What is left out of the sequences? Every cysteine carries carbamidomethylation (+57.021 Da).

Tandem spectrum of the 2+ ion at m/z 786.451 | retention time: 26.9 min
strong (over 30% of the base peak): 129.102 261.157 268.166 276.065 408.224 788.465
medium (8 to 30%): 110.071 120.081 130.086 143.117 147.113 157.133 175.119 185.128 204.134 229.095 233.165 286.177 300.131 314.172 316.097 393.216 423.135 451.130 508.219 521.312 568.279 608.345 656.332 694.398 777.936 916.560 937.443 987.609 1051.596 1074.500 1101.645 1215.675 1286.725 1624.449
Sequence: ALTANNAKPAVLFGGK
How sure: very high, 99%
PTMs: none
Calculated monoisotopic mass: 1570.8831 Da
Matched intensity: 75%
Cleavages seen: 12 of 15
Protein match: Glucose-1-phosphate adenylyltransferase (glgC, E6MEA4)
Position in protein: 20-35
Precursor neutral mass: 1570.887 Da
Stretches of unproven order: A1-L2, P9-V11
What each peak is:
imm F	120.081
y1-H2O	129.102
y1-NH3	130.086
y1	147.113
a2	157.133
b2	185.128
y2	204.134
internal-NN	229.095
y3	261.157
b3-H2O	268.166
b3	286.177
internal-ANN	300.131
y4	408.224
y5	521.312
b6-NH3	568.279
y12^2	608.345
b7	656.332
y14^2	694.398
precursor-NH3^2	777.936
y8	788.465
y9	916.560
y10	987.609
b11	1051.596
y11	1101.645
y12	1215.675
y13	1286.725

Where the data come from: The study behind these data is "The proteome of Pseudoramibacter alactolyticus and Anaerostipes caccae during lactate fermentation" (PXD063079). The study covers Anaerostipes caccae and Pseudoramibacter alactolyticus. Experimental condition: material: cells; time: mid-exponential phase. The protease here was trypsin. Which instrument and fragmentation? Q Exactive and HCD.